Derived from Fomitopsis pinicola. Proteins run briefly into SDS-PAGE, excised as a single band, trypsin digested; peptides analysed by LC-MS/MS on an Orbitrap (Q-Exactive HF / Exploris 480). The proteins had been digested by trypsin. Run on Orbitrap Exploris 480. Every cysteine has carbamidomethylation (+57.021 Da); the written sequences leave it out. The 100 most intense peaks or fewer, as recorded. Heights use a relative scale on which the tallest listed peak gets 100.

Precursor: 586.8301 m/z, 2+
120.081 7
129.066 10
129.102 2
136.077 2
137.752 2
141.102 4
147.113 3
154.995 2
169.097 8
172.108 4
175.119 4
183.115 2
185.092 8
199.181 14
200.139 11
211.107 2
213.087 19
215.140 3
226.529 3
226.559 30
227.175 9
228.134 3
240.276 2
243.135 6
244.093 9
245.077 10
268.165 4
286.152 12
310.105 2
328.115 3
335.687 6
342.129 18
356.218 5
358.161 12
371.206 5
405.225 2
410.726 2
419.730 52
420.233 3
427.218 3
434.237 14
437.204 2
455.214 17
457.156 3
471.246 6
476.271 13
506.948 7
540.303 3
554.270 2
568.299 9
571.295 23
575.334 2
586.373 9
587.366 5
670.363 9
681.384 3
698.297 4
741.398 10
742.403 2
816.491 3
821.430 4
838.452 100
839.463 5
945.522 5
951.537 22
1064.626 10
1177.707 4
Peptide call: NLELQVESIK
Confidence in the match: fairly confident, 90%
Modified residues: none | Monoisotopic mass: 1171.6449 Da | Intensity explained: 7% | Backbone bonds with an ion: 5 of 9 | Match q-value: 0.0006 | Measured neutral mass: 1171.646 Da
Ion assignments: y4 (476.271), a2 (200.139), y8 (945.522), y7 (816.491), b2 (228.134), y1 (147.113), y1-H2O (129.102), y5 (575.334), b2-NH3 (211.107)